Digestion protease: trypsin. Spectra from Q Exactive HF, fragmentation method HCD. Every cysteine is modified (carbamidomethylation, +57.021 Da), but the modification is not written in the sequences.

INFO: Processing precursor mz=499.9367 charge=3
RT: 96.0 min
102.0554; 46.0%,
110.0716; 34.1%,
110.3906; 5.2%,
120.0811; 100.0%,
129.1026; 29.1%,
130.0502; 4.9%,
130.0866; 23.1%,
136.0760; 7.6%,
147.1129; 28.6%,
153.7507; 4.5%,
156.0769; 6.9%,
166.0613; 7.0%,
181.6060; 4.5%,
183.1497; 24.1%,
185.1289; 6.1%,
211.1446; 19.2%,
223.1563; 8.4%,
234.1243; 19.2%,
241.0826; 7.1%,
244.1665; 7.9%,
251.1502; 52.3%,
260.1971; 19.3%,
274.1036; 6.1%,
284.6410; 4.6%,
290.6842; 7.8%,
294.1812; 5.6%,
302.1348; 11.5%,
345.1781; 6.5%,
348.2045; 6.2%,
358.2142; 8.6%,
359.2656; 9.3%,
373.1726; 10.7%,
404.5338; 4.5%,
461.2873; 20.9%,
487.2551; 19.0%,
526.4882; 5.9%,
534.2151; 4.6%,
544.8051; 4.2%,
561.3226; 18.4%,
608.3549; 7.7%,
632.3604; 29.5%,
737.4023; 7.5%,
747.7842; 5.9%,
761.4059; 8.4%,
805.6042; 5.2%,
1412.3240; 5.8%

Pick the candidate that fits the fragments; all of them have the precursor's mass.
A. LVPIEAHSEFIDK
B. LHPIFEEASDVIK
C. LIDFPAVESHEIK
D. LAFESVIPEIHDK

B; LHPIFEEASDVIK. Matched ions (b and y): 1 for A, 11 for B, 2 for C and 2 for D.

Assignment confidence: secure, 99%
Peak assignments: {"imm. F": 120.0811, "b2": 251.1502, "imm. E": 102.0554, "imm. H": 110.0716, "y6": 632.3604, "y1-H2O": 129.1026, "y1": 147.1129, "int PI-CO": 183.1497, "y1-NH3": 130.0866, "b4": 461.2873, "y2": 260.1971, "int PI": 211.1446, "int PIFE": 487.2551, "y5": 561.3226, "int SDV": 302.1348, "int ASDV": 373.1726, "y3": 359.2656, "int PIF": 358.2142, "y7": 761.4059, "a2": 223.1563, "b5": 608.3549, "b6": 737.4023, "b3": 348.2045, "int ASD": 274.1036}